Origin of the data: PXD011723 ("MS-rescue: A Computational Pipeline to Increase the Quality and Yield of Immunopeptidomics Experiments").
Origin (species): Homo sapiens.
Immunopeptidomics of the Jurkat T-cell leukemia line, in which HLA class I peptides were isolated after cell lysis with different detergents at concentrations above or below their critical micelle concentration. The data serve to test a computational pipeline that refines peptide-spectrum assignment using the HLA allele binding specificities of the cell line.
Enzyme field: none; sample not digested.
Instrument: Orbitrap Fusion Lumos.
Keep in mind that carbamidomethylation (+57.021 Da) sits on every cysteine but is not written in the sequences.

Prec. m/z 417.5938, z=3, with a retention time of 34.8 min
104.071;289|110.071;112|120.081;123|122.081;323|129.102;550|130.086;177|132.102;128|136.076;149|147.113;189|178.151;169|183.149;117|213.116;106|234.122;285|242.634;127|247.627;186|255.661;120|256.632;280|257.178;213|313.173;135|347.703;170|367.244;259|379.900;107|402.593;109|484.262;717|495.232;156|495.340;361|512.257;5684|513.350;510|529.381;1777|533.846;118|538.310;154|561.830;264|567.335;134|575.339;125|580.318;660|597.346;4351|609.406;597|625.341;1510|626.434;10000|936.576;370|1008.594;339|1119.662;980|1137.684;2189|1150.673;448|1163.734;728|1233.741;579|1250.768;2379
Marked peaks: 132.10 = y1, 529.38 = y4, 626.43 = y5, 533.85 = y9++, 1163.73 = y10, 512.26 = b5, 256.63 = b5++, 625.34 = b6, 313.17 = b6++, 609.41 = y5-NH3, 495.23 = b5-NH3, 247.63 = b5-H2O++, 484.26 = a5, 597.35 = a6, 1250.77 = parent, 367.24 = int(PLR), 495.34 = int(PLRK), 538.31 = int(PRGNL)
ID: SPRGNLPLRKL
P(correct): 0.99
Monoisotopic mass: 1249.7619 Da
Matched intensity: 75%
Bond coverage: 6 of 10
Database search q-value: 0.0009
Taxon: Homo sapiens
Observed mass: 1249.760 Da